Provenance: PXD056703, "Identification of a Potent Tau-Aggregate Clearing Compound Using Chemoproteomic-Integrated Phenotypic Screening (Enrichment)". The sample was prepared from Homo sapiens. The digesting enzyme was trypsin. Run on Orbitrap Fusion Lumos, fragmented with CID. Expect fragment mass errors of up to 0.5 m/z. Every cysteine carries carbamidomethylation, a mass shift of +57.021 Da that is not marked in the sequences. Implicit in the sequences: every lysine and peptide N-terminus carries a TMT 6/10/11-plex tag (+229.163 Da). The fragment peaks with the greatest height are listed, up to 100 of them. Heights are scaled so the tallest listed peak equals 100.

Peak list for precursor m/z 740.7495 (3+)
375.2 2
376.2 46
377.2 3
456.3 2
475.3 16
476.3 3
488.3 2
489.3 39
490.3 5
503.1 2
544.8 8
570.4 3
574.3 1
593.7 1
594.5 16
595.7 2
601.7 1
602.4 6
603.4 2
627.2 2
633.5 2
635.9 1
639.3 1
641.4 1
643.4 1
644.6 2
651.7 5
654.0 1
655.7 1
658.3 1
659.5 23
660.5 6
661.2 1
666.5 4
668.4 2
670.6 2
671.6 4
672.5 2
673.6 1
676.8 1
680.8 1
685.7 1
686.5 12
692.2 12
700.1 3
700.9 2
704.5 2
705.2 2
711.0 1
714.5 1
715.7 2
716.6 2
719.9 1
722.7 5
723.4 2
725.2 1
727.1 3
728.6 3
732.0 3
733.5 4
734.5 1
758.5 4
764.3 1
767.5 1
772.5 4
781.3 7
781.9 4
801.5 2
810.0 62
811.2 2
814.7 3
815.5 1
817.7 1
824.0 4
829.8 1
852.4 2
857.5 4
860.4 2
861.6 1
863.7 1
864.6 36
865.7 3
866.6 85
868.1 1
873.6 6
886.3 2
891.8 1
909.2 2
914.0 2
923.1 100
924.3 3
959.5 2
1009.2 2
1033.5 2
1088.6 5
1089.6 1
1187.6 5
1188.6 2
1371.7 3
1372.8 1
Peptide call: LLNYPEEVDCVGLIK
Match probability: 99%
Other possibilities: n/a
Molecular formula: C95[13C]8H168N20[15N]2O29S | Intensity explained: 67% | From protein: Centrosomal protein of 44 kDa (CEP44, Q9C0F1) | Position in protein: 19-33 | Measured neutral mass: 2219.227 Da
Peak annotations:
mz,ion
923.1,b14^2
866.6,b13^2
810.0,b12^2
376.2,y1
489.3,y2
659.5,y4
594.5,b8^2
544.8,b7^2
781.3,b11^2
660.5,y4 iso1
602.4,y3
490.3,y2 iso1
1088.6,b7
1187.6,b8
772.5,b11-H2O^2
758.5,y5
733.5,b4
857.5,b13-H2O^2
377.2,y1 iso1
570.4,b3
732.0,b10^2
1033.5,y7
603.4,y3 iso1
1188.6,b8 iso1
1089.6,b7 iso1
734.5,b4 iso1